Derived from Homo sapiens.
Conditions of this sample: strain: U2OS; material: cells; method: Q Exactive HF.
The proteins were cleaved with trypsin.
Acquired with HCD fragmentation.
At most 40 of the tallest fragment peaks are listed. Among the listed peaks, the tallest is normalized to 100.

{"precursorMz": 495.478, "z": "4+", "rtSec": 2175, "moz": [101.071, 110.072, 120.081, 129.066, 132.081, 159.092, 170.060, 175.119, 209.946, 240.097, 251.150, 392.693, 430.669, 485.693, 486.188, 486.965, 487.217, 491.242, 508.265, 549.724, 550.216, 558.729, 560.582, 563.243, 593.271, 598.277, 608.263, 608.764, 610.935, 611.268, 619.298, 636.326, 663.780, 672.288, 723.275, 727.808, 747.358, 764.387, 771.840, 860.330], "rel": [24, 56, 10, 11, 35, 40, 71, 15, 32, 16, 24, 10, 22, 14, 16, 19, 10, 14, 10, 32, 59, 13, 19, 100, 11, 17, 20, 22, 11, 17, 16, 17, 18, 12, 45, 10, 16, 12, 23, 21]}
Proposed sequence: WLHAQQVQQHC[+57.0215]PMC[+57.0215]R (confidence 0.99)
Elemental formula: C83H127N29O22S3
Calculated monoisotopic mass: 1977.8873 Da
Backbone bonds with an ion: 11 of 14
Protein: Anaphase-promoting complex subunit 11 (ANAPC11, Q9NYG5)
Location: 63-77
Order not shown by the fragments: P12-C14
Ion assignments:
101.071 imm. Q
110.072 imm. H
159.092 imm. W
175.119 y_1
251.150 int LH
430.669 y_6++
486.188 y_7-NH3++
508.265 b_4
550.216 y_8-NH3++
558.729 y_8++
560.582 y_13+++
563.243 y_4
598.277 y_14+++
608.263 y_9++
608.764 y_9++ 13C
619.298 b_5-NH3
636.326 b_5
663.780 y_10-NH3++
672.288 y_10++
723.275 y_5
727.808 y_11-NH3++
747.358 b_6-NH3
764.387 b_6
771.840 y_12++
860.330 y_6